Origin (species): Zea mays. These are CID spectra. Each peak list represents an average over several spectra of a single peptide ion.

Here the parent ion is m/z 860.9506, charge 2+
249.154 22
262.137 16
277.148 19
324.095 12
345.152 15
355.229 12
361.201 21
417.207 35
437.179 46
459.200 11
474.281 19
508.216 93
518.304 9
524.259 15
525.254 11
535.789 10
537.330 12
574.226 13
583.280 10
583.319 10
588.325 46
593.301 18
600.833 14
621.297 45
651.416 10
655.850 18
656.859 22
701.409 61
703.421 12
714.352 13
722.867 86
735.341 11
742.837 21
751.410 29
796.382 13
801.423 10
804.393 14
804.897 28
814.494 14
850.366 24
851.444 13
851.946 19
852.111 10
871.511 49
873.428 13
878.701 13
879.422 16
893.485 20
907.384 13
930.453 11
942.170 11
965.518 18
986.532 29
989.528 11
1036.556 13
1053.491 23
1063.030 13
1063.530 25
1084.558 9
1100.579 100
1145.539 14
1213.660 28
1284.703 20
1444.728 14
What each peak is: 262.137: y2+ +DK, 361.201: y3+ +V, 474.281: y4+ +L, 588.325: y5+ +N, 701.409: y6+ +I, 814.494: y7+ +I, 871.511: y8+ +G, 986.532: y9+ +D, 1100.579: y10+ +N, 1213.660: y11+ +I, 1284.703: y12+ +A, 1444.728: y13+ +C[Carbamidomethyl], 722.867: y13++, 804.393: y14++ +Y, 277.148: b2+ +IY, 437.179: b3+ +C[Carbamidomethyl], 508.216: b4+ +A, 621.297: b5+ +I, 735.341: b6+ +N, 850.366: b7+ +D, 907.384: b8+ +G, 714.352: y13-NH3++, 249.154: a2+, 593.301: a5+, 851.946: precursor-H2O++, 324.095: internal YC[Carbamidomethyl], 345.152: internal C[Carbamidomethyl]AI, 459.200: internal C[Carbamidomethyl]AIN
What it could be:
1. IYC[Carbamidomethyl]AINDGIINLVDK (prob. 0.99)
Molecular formula: C76H125N19O24S; Calculated mass: 1719.8866 Da; Share of listed intensity explained: 61%